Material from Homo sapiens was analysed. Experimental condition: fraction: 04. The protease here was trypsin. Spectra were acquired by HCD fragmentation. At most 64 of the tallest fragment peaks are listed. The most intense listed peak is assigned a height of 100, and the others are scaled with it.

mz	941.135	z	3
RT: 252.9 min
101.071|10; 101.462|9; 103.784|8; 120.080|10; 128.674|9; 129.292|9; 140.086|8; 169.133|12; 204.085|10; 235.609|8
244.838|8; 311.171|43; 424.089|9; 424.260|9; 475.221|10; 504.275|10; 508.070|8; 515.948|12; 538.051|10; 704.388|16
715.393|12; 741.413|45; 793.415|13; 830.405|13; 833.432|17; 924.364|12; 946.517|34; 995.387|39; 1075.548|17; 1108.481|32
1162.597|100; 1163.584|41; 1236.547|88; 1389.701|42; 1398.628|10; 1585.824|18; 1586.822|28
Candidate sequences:
1) SSEPEHQEALQPVNLSELESIVTER [90%]
PTMs: none
Molecular formula: C119H193N33O46
Share of listed intensity explained: 67%
Bond coverage: 11 of 24
Measured neutral mass: 2820.383 Da
Order not fixed by the main ion series: S1-E8, P12-V13, N14-L15, S20-I21, V22-R25
Fragment ions: 101.071: imm Q | 311.171: int PVN | 504.275: y4 | 704.388: y6 | 793.415: y14²⁺ | 830.405: b15²⁺ | 833.432: y7 | 924.364: b8 | 946.517: y8 | 995.387: b9 | 1075.548: y9 | 1108.481: b10 | 1162.597: y10 | 1236.547: b11 | 1389.701: y12 | 1585.824: y14 | 1586.822: y14 isotope